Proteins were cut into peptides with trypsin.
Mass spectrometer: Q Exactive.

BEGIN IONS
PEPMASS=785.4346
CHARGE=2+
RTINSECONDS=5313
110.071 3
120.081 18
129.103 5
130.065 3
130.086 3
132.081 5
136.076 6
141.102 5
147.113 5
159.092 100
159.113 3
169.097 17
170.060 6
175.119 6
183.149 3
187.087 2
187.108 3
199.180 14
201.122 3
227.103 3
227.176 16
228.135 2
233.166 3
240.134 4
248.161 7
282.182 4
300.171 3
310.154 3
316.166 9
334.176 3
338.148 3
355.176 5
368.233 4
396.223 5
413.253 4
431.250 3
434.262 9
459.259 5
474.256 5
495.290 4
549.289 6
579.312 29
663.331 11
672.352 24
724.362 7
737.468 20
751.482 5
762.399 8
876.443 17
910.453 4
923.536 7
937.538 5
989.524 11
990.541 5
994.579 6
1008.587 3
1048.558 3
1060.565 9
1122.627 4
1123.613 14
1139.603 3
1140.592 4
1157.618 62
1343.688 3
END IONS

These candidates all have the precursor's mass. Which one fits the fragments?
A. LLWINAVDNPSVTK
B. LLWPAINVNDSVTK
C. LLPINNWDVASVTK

Option B: LLWPAINVNDSVTK.

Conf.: 99%
Ions assigned:
m/z 129.103: y1-H2O
m/z 130.086: y1-NH3
m/z 141.102: int PA-CO
m/z 147.113: y1
m/z 159.092: Imm-W
m/z 159.113: int SV-CO
m/z 169.097: int PA
m/z 187.108: int SV
m/z 199.180: a2
m/z 201.122: int VT
m/z 227.176: b2
m/z 228.135: int IN
m/z 248.161: y2
m/z 282.182: int PAI
m/z 300.171: int LW
m/z 355.176: int WPA
m/z 396.223: int PAIN
m/z 413.253: b3
m/z 434.262: y4
m/z 495.290: int PAINV
m/z 549.289: y5
m/z 579.312: y11(2+)
m/z 663.331: y6
m/z 672.352: y12(2+)
m/z 762.399: y7
m/z 876.443: y8
m/z 989.524: y9
m/z 1060.565: y10
m/z 1139.603: y11-H2O
m/z 1140.592: y11-NH3
m/z 1157.618: y11
m/z 1343.688: y12